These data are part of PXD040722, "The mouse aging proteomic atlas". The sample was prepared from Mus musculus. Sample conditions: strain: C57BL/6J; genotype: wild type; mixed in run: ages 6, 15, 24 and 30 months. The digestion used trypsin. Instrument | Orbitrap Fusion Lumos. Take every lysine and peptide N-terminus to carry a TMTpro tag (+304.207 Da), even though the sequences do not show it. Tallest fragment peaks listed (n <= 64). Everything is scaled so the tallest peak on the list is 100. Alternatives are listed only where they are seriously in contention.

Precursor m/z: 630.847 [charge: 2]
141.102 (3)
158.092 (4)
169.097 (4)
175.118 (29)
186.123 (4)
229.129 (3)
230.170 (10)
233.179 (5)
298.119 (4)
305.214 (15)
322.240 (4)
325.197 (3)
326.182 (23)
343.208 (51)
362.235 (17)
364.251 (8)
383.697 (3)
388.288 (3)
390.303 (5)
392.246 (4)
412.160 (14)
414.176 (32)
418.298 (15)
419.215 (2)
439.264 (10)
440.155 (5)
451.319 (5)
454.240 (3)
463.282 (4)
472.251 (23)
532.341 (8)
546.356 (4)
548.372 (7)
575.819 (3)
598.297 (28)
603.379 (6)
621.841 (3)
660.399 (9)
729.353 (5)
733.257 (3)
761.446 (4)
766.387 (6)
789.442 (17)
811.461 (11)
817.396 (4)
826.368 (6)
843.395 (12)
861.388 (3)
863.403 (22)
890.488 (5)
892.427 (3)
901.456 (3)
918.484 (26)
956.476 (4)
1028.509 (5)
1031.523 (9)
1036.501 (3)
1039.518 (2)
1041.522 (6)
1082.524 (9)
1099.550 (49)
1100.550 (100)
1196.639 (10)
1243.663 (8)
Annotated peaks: 158.092 -> y1-NH3, 175.118 -> y1, 229.129 -> y2-NH3, 305.214 -> intact tag, 325.197 -> y3-H2O, 326.182 -> y3-NH3, 343.208 -> y3, 390.303 -> a1, 418.298 -> b1, 454.240 -> y4-H2O, 472.251 -> y4, 532.341 -> b2, 621.841 -> parent-H2O(2+), 660.399 -> b3, 729.353 -> y6, 761.446 -> a4, 789.442 -> b4, 826.368 -> y7-NH3, 843.395 -> y7, 890.488 -> a5, 901.456 -> b5-NH3, 918.484 -> b5
Proposed sequence: LNQEEPAR [0.99]
Mods: only the fixed ones
Elemental formula: C47[13C]7H90N14[15N]2O18
Explained intensity: 38%
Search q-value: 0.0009
Neutral mass: 1259.679 Da